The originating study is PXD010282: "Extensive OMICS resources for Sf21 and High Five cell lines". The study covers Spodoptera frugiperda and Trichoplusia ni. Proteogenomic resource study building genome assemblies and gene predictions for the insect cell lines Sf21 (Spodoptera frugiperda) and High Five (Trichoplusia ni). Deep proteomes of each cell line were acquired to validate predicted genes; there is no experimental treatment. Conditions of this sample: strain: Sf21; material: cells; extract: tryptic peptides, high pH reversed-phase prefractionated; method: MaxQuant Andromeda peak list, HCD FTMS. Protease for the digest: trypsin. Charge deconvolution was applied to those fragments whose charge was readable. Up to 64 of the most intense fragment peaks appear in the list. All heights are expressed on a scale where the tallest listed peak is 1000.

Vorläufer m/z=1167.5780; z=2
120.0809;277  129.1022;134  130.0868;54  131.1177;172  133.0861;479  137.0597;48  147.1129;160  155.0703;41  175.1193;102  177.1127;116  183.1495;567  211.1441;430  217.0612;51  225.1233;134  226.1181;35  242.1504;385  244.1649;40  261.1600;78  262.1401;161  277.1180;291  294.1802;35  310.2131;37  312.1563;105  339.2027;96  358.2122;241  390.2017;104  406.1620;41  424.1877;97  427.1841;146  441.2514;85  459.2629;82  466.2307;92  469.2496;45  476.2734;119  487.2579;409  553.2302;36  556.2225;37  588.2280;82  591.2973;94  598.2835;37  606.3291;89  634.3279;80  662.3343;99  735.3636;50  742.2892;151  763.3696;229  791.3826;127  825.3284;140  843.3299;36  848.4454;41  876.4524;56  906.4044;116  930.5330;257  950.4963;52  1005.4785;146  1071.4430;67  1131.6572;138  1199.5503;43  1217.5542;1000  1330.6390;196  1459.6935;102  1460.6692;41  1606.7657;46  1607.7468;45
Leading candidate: LQPIFEFELPDVDEADTIDK
Assignment confidence: 99%
Theoretical neutral mass: 2333.1315 Da | Error: +4.3 ppm | Matched intensity: 55% | Cleavages seen: 14 of 19 | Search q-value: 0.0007
Identified fragments: y11 1217.5542 | int PIFE 487.2579 | b2 242.1504 | imm. F 120.0809 | int PIF 358.2122 | int PIFEFE 763.3696 | y12 1330.6390 | y2 262.1401 | y1 147.1129 | int PDVD 427.1841 | y9 1005.4785 | b2-NH3 225.1233 | y1-H2O 129.1022 | y7 791.3826 | y4 476.2734 | y8 906.4044 | int PDV 312.1563 | int IFE 390.2017 | y13 1459.6935 | y6 662.3343 | int FEF 424.1877 | b3 339.2027 | y5 591.2973 | int PIFEF 634.3279 | y1-NH3 130.0868 | y14 1606.7657 | y11-H2O 1199.5503 | int EFE 406.1620 | int PDVDE 556.2225 | int FEFE 553.2302